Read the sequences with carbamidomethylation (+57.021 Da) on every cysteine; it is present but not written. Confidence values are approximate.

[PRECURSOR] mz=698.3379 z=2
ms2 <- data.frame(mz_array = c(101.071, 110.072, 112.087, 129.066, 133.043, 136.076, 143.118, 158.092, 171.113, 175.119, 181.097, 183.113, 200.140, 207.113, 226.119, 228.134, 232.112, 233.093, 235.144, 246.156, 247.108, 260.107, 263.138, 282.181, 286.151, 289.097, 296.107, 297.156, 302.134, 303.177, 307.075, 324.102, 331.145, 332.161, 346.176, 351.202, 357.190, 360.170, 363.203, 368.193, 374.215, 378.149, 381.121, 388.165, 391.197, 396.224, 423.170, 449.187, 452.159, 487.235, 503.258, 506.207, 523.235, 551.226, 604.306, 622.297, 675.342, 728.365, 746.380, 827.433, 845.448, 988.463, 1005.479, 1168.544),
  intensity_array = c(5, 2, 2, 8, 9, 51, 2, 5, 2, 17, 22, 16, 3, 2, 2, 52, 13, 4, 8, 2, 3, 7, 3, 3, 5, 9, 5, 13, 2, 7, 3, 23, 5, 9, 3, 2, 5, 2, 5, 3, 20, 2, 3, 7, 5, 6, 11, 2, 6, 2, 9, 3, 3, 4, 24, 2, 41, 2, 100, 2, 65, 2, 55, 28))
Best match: GAVYCVAATEAGAR [very high]
Mods: only the fixed ones
Formula: C58H94N18O20S
Monoisotopic mass: 1394.6612 Da
Protein's organism: Bordetella bronchiseptica
Measured neutral mass: 1394.661 Da
Stretches of unproven order: G1-A2
Annotation:
175.12: y1
246.16: y2
303.18: y3
374.22: y4
503.26: y5
604.31: y6
675.34: y7
746.38: y8
845.45: y9
1005.48: y10
1168.54: y11
129.07: b2
228.13: b3
391.20: b4
551.23: b5
158.09: y1-17
286.15: y3-17
357.19: y4-17
728.37: y8-18
827.43: y9-18
101.07: a2
200.14: a3
363.20: a4
523.24: a5
143.12: int. AV-28
171.11: int. AV
232.11: int. CV-28
235.14: int. VY-28
260.11: int. CV
263.14: int. VY
296.11: int. YC-28
302.13: int. ATE
324.10: int. YC
331.15: int. CVA
423.17: int. VYC
112.09: immonium R-17
133.04: immonium C(cam)
136.08: immonium Y

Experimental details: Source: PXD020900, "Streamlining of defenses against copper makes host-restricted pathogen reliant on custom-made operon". Organism: Bordetella bronchiseptica. Proteolytic enzyme: trypsin. The data come from Q Exactive.